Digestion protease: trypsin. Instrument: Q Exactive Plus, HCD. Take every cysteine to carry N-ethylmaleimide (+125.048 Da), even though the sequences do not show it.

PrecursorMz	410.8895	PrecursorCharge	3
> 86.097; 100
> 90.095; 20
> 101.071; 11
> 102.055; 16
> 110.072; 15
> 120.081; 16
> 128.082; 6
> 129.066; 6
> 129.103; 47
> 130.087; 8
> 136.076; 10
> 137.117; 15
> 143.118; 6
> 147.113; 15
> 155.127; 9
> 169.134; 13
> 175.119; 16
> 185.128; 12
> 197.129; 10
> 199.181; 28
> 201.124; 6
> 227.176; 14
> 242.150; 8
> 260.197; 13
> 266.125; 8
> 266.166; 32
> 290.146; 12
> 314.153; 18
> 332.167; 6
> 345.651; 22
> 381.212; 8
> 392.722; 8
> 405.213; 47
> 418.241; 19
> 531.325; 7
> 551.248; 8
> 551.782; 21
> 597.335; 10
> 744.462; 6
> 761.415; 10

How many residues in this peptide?
Residue count: 9.

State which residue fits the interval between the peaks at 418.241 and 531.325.
Difference 113.084, in line with leucine or isoleucine (L/I) (residue mass 113.084).

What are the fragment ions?
175.119 y1, 290.146 y2, 418.241 y3, 531.325 y4, 266.166 y4^2+, 761.415 y6, 381.212 y6^2+, 551.782 y8^2+, 405.213 prec-NH3^3+, 86.097 imm. L/I, 102.055 imm. E

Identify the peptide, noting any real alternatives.
  KCITELKDR [0.99]

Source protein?
GH11341p (Rpn5, Q9V3Z4), residues 390 to 398.

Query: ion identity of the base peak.
What appears at m/z 86.097 is imm. L/I, namely the immonium ion of leucine or isoleucine.

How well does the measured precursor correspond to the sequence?
Calc. m/z 410.8885, error +2.3 ppm.

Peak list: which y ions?
y1, y2, y3, y4, y6 and y8.